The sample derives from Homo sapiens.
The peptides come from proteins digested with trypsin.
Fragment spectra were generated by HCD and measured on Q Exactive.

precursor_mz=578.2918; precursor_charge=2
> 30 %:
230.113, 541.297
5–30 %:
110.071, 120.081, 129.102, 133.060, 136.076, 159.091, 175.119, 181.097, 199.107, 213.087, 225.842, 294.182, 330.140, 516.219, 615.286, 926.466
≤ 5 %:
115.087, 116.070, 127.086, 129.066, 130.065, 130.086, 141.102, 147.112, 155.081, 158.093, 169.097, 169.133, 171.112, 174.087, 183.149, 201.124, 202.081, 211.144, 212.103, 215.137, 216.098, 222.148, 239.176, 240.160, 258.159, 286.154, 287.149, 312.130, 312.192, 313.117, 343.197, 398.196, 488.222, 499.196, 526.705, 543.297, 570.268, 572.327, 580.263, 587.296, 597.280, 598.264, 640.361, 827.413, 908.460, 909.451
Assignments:
133.060,y1
230.113,y2
343.197,y3
541.297,y5
640.361,y6
202.081,b2
330.140,b3
516.219,b4
615.286,b5
926.466,b8
212.103,y2-H2O
213.087,y2-NH3
312.130,b3-H2O
313.117,b3-NH3
499.196,b4-NH3
597.280,b5-H2O
598.264,b5-NH3
908.460,b8-H2O
909.451,b8-NH3
174.087,a2
488.222,a4
587.296,a5
171.112,int PT-CO
181.097,int PT-H2O
183.149,int LP-CO
199.107,int PT
211.144,int LP
215.137,int TL
216.098,int SQ
258.159,int WV-CO
286.154,int WV
294.182,int PTL-H2O
312.192,int PTL
159.091,imm(W)
First choice: NSQWVPTLPN
P(correct): 0.99
Modified residues: none | Formula: C52H78N14O16 | Precursor error: -2.6 ppm | Intensity explained: 72% | Bond coverage: 7 of 9 | Species: Homo sapiens | Observed mass: 1154.569 Da | Cleavage: one end was not made by the enzyme | Residues the ladder does not order: N1-S2, P6-T7